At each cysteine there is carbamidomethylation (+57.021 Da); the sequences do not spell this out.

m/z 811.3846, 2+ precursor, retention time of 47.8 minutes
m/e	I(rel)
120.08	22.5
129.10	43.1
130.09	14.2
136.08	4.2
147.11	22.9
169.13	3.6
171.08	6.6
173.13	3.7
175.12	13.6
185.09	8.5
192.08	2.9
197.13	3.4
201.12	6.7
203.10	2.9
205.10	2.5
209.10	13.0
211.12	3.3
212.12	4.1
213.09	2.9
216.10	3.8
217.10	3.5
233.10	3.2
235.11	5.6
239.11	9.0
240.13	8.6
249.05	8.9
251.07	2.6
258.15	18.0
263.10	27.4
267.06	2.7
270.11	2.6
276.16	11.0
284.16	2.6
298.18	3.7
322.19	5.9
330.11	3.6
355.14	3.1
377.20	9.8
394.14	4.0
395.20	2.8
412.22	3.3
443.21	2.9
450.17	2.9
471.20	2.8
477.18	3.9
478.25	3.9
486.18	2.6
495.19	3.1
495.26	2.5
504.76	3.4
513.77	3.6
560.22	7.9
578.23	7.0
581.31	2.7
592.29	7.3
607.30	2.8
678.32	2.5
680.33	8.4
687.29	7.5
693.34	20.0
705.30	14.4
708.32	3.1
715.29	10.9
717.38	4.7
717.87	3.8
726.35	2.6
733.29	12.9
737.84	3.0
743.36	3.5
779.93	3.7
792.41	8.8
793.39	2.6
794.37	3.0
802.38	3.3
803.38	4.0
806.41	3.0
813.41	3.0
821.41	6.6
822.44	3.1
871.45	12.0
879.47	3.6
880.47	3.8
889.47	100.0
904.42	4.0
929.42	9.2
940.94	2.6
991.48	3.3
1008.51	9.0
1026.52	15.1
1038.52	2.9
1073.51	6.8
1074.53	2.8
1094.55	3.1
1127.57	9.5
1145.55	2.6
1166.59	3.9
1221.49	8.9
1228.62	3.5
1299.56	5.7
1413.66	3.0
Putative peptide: FDMTTHPVTNTTEK, probability 99%
Precursor mass error: +5.7 ppm; Intensity explained: 69%; Source protein: Golgi phosphoprotein 3-like (GOLPH3L, Q9H4A5); Position in protein: 183-196; Species: Homo sapiens; Observed mass: 1620.755 Da; Order taken from the database: none
Assigned peaks: 120.08 imm F; 129.10 y1-H2O; 130.09 y1-NH3; 147.11 y1; 169.13 int. PV-CO; 173.13 int. VT-CO; 185.09 int. TT-H2O; 197.13 int. PV; 201.12 int. VT; 203.10 int. TT; 205.10 int. MT-CO; 211.12 int. TH-CO; 216.10 int. TN; 233.10 int. MT; 235.11 a2; 239.11 int. TH; 258.15 y2-H2O; 263.10 b2; 276.16 y2; 298.18 int. PVT; 377.20 y3; 394.14 b3; 412.22 int. PVTN; 471.20 int. MTTH; 477.18 b4-H2O; 478.25 y4; 495.19 b4; 504.76 y9-H2O++; 513.77 y9++; 578.23 b5-H2O; 592.29 y5; 680.33 y12++; 693.34 y6; 705.30 a6; 715.29 b6-H2O; 733.29 b6; 737.84 y13++; 792.41 y7; 802.38 parent-H2O++; 871.45 y8-H2O; 889.47 y8; 929.42 b8; 1008.51 y9-H2O; 1026.52 y9; 1127.57 y10; 1228.62 y11

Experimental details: Material from Homo sapiens was analysed. Experimental condition: material: colon mucosa biopsy (sigmoid); clinical group: ulcerative colitis (non-inflamed tissue); method: nanoLC C18, Q Exactive Plus, positive DDA, label-free. The technique used to fragment the peptides was HCD.